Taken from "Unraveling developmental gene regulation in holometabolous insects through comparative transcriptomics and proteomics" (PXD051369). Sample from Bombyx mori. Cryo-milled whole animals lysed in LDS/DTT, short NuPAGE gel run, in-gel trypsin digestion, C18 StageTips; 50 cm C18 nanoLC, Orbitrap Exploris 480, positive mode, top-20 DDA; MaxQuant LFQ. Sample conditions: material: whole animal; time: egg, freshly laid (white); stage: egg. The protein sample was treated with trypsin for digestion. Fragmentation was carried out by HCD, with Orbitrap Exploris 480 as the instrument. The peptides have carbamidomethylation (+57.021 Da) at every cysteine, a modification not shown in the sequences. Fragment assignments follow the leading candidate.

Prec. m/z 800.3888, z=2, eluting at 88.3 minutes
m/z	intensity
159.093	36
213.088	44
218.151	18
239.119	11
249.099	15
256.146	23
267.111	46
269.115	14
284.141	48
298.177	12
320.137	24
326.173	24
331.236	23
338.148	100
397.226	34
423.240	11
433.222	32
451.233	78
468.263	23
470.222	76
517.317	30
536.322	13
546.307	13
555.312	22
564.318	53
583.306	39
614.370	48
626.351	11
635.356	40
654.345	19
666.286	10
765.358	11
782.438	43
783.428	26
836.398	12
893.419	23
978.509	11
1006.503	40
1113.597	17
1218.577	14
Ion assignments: y2 +YS 269.115, b7 666.286, b8 +V 765.358, b9 +A 836.398, b10 +G 893.419, b11 +L 1006.503, b13 +PD 1218.577, a11 978.509
First choice: AVGHDGEVAGLPDIYS, 0.90
Matched intensity: 11%
Observed mass: 1598.763 Da
Cleavage: one end was not made by the enzyme
Order not shown by the fragments: A1-E7, P12-D13, Y15-S16